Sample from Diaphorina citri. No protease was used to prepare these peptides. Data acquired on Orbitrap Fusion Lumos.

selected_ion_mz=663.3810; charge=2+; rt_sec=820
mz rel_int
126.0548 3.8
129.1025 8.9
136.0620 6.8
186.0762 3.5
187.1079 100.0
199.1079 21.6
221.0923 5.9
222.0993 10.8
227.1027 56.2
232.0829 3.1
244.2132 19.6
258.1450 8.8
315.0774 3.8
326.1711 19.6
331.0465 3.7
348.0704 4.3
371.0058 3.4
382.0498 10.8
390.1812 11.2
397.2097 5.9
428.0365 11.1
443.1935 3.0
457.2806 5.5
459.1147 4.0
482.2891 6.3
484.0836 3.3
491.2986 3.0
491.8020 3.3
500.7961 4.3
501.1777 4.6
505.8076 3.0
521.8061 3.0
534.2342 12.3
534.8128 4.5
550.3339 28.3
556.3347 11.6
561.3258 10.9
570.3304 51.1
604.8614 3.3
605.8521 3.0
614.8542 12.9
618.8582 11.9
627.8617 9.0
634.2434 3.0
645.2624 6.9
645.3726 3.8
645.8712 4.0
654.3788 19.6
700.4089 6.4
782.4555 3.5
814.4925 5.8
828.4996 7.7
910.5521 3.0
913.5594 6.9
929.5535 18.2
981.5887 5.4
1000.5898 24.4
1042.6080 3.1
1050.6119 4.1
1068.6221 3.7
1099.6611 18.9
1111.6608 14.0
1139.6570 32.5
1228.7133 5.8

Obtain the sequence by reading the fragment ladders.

With a charge of 2+, the precursor at m/z 663.3810 amounts to 1324.747 Da as a neutral molecule.

y ladder, read from the C-terminal end, beginning with water plus a proton (19.018):
y2 187.1079: +168.0901 = a mass that would fit A + P
y3 258.1450: +71.0371 = A
y? 700.4089: +442.2639 = a gap of unknown composition
y? 828.4996: +128.0907 = K
y? 929.5535: +101.0539 = T
y? 1000.5898: +71.0363 = A
y? 1099.6611: +99.0713 = V
y? 1228.7133: +129.0522 = E
Final y -> MH+: 97.04 = P

b series | from N-terminus | start H+ (1.007):
b2 227.1027: +226.0954 = a mass that would fit E + P
b3 326.1711: +99.0684 = V
b4 397.2097: +71.0386 = A
b? 782.4555: +385.2458 = a gap of unknown composition
b? 910.5521: +128.0966 = K
b? 981.5887: +71.0366 = A
b? 1068.6221: +87.0334 = S
b? 1139.6570: +71.0349 = A
Interval from the last b ion to the full peptide (MH+ less H2O): 168.09 = a mass that would fit A + P

The complement of y 700.4089 lies 156.10 from b 782.4555: R

Sequence with mass gaps: PEVATKRKASA(168.0901 Da).

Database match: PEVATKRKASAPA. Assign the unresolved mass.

PA weighs 168.090, for the gap of 168.0901.
Its calculated mass is 1324.746 Da, and the precursor gives 1324.747.

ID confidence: 0.99
Assigned peaks:
| m/z | ion |
|---|---|
| 187.1079 | y2 |
| 227.1027 | b2 |
| 570.3304 | b11 2+ |
| 1139.6570 | b11 |
| 550.3339 | y11 2+ |
| 1000.5898 | y10 |
| 199.1079 | a2 |
| 654.3788 | prec-H2O 2+ |
| 326.1711 | b3 |
| 1099.6611 | y11 |
| 929.5535 | y9 |
| 1111.6608 | a11 |
| 614.8542 | y12 2+ |
| 618.8582 | b12 2+ |
| 561.3258 | b11-H2O 2+ |
| 258.1450 | y3 |
| 828.4996 | y8 |
| 700.4089 | y7 |
| 482.2891 | b9-H2O 2+ |
| 397.2097 | b4 |
| 1228.7133 | y12 |
| 981.5887 | b9 |
| 534.8128 | b10 2+ |
| 500.7961 | y10 2+ |
| 1050.6119 | b10-H2O |
| 1068.6221 | b10 |
| 782.4555 | b7 |
| 491.8020 | b9 2+ M+1 |
| 910.5521 | b8 |
| 605.8521 | y12-H2O 2+ |
| 491.2986 | b9 2+ |